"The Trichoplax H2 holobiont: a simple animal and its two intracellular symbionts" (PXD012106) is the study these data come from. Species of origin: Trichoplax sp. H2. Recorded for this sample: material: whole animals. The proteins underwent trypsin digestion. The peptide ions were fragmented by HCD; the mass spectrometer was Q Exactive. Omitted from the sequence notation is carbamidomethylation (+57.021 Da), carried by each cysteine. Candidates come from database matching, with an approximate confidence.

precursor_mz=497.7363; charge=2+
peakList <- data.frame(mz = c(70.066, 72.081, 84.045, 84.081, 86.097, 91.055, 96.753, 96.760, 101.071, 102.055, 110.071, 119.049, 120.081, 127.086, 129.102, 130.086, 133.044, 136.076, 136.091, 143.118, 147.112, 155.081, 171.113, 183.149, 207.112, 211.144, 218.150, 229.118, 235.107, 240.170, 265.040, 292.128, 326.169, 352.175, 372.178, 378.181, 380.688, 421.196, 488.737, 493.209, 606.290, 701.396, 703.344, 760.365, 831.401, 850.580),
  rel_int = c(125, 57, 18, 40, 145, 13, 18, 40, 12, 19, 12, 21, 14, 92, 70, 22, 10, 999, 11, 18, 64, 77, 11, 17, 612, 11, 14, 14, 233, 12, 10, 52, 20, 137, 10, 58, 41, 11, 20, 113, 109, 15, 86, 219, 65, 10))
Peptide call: YAGPLDCAK
Posterior probability: 0.99
Molecular formula: C43H67N11O14S | Intensity explained: 91% | Measured neutral mass: 993.458 Da | Stretches of unproven order: none
Ion assignments: 70.066 is immonium P; 84.081 is immonium K-NH3; 86.097 is immonium L/I; 127.086 is internal GP-CO; 129.102 is y1-H2O; 130.086 is y1-NH3; 133.044 is immonium C(cam); 136.076 is immonium Y; 147.112 is y1; 155.081 is internal GP; 183.149 is internal PL-CO; 207.112 is a2; 211.144 is internal PL; 218.150 is y2; 229.118 is internal LD; 235.107 is b2; 292.128 is b3; 326.169 is internal PLD; 352.175 is y6²⁺; 372.178 is y7-NH3²⁺; 378.181 is y3; 380.688 is y7²⁺; 488.737 is precursor-H2O²⁺; 493.209 is y4; 606.290 is y5; 703.344 is y6; 760.365 is y7; 831.401 is y8